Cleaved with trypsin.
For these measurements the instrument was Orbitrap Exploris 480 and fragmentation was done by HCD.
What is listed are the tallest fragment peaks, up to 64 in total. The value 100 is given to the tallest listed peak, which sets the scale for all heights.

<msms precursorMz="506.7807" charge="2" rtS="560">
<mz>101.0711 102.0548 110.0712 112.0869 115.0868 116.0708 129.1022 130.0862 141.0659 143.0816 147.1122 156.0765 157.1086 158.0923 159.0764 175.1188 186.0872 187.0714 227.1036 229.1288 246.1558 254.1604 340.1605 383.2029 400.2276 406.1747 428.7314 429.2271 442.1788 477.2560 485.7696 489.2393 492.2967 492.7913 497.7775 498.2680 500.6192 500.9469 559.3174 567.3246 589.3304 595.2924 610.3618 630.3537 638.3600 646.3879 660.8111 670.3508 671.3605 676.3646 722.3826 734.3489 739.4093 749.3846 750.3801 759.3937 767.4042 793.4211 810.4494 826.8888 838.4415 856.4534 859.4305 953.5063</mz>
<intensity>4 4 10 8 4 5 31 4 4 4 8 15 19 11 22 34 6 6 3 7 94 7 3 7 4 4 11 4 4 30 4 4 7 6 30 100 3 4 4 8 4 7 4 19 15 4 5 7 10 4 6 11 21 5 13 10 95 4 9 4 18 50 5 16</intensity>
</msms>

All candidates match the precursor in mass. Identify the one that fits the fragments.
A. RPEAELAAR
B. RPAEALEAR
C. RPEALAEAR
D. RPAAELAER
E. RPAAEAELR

Answer: C
Matching the b and y ions to the spectrum gives 11 for A, 10 for B, 13 for C, 7 for D and 6 for E.

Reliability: 99%
Peaks accounted for: [(102.0548, "Imm-E"), (112.0869, "Imm-R-NH3"), (157.1086, "y1-H2O"), (158.0923, "y1-NH3"), (175.1188, "y1"), (227.1036, "internal PE"), (229.1288, "y2-NH3"), (246.1558, "y2"), (254.1604, "b2"), (383.2029, "b3"), (428.7314, "y8(2+)"), (497.7775, "p-H2O(2+)"), (498.2680, "p-NH3(2+)"), (559.3174, "y5"), (567.3246, "b5"), (610.3618, "a6"), (630.3537, "y6"), (638.3600, "b6"), (739.4093, "a7"), (749.3846, "b7-H2O"), (750.3801, "b7-NH3"), (759.3937, "y7"), (767.4042, "b7"), (810.4494, "a8"), (838.4415, "b8"), (856.4534, "y8")]